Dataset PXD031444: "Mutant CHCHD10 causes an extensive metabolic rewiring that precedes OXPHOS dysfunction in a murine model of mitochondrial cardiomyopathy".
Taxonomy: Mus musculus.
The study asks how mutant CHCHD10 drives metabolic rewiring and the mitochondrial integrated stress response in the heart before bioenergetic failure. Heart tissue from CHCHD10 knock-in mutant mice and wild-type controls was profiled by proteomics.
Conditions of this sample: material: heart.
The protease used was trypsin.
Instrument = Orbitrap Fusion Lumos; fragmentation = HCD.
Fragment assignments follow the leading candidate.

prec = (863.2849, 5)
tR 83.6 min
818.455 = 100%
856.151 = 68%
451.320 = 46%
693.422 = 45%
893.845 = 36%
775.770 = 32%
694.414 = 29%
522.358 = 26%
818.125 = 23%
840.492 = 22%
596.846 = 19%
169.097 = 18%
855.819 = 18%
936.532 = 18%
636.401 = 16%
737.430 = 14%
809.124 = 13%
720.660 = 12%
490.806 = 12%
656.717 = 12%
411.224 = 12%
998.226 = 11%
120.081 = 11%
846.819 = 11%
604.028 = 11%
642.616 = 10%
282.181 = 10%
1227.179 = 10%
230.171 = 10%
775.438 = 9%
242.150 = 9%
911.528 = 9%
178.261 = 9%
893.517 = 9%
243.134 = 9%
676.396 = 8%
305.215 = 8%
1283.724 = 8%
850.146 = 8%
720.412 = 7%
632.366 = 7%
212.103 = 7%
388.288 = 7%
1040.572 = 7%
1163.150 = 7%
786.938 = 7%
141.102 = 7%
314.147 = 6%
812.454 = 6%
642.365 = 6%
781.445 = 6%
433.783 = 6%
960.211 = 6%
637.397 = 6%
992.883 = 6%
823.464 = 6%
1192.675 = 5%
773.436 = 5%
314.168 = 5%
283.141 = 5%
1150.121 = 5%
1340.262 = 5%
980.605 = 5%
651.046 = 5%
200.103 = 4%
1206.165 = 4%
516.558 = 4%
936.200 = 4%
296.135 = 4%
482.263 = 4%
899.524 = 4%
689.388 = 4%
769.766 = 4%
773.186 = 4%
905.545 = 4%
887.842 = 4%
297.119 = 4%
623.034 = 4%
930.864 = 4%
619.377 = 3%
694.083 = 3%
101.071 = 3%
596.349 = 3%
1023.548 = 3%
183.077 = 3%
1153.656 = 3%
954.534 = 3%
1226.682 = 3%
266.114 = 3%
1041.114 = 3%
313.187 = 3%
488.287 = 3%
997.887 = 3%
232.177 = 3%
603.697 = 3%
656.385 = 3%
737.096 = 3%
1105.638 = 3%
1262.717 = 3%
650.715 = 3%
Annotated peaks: 451.320 -> y1, 522.358 -> y2, 636.401 -> y3, 693.422 -> y4, 840.492 -> y5, 911.528 -> y6, 1040.572 -> y7, 1153.656 -> y8, 433.783 -> b2(2+), 980.605 -> b3, 490.806 -> b3(2+), 596.349 -> b5(2+), 603.697 -> b8(3+), 656.385 -> b10(3+), 694.083 -> b11(3+), 737.096 -> b12(3+), 775.438 -> b13(3+), 1226.682 -> b14(2+), 818.125 -> b14(3+), 855.819 -> b15(3+), 893.517 -> b16(3+), 936.200 -> b17(3+), 997.887 -> b19(3+), 619.377 -> y3-NH3, 676.396 -> y4-NH3, 823.464 -> y5-NH3, 1023.548 -> y7-NH3, 282.181 -> int PAL, 283.141 -> int PNA, 313.187 -> int IQA, 314.147 -> int QAN, 411.224 -> int PALE, 482.263 -> int PALEA, 101.071 -> immonium Q, 120.081 -> immonium F, 305.215 -> intact tag
Ranked matches:
* [TMTpro]-K[TMTpro]ENPNANK[TMTpro]GTLEDQIIQANPALEAFGNAK[TMTpro] (99%)
Mods: a TMTpro tag on the N-terminus, a TMTpro tag on K1, a TMTpro tag on K8 and a TMTpro tag on K29 | Error: -2.0 ppm | Share of listed intensity explained: 35% | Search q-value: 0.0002 | Order not fixed by the main ion series: K1-E2, P4-N5, A6-K8, G9-T10, A18-N19, P20-A21